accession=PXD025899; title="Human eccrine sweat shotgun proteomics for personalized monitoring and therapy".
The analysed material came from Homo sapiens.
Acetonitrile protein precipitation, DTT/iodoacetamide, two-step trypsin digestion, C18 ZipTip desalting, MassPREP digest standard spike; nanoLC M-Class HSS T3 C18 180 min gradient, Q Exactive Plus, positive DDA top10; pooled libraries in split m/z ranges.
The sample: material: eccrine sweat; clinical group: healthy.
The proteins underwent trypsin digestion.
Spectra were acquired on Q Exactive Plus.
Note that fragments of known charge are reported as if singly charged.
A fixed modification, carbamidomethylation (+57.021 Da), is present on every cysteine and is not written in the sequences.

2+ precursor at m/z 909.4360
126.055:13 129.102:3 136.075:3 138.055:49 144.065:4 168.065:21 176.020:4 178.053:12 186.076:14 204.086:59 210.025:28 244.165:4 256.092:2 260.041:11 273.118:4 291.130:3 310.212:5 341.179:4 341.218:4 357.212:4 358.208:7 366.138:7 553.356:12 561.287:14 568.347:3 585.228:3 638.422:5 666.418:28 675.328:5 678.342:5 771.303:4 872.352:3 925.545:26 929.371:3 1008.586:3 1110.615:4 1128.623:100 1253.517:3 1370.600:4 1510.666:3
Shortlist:
- LLNINPN[Glycan:HexNAc2Hex3]K: fairly high
Mods: an N-glycan of composition HexNAc2Hex3 on N7; Chemical formula: C75H128N14O37; Theoretical neutral mass: 1816.8565 Da; Error: +0.5 ppm; Organism: Homo sapiens; Precursor neutral mass: 1816.857 Da; Order not shown by the fragments: L1-N3, I4-N5, P6-K8
Annotated peaks:
126.055 13 ?
129.102 3 y_1-H2O
136.075 3 ?
138.055 49 HexNAc fragment oxonium
144.065 4 HexNAc fragment oxonium
168.065 21 HexNAc-2H2O oxonium
176.020 4 ?
178.053 12 ?
186.076 14 HexNAc-H2O oxonium
204.086 59 HexNAc oxonium
210.025 28 ?
244.165 4 ?
256.092 2 ?
260.041 11 ?
273.118 4 ?
291.130 3 ?
310.212 5 ?
341.179 4 y_3-NH3
341.218 4 b_3
357.212 4 ?
358.208 7 y_3
366.138 7 HexHexNAc oxonium
553.356 12 ?
561.287 14 ?
568.347 3 b_5
585.228 3 ?
638.422 5 ?
666.418 28 ?
675.328 5 ?
678.342 5 ?
771.303 4 ?
872.352 3 ?
925.545 26 Y0
929.371 3 ?
1008.586 3 ?
1110.615 4 ?
1128.623 100 Y1
1253.517 3 ?
1370.600 4 ?
1510.666 3 ?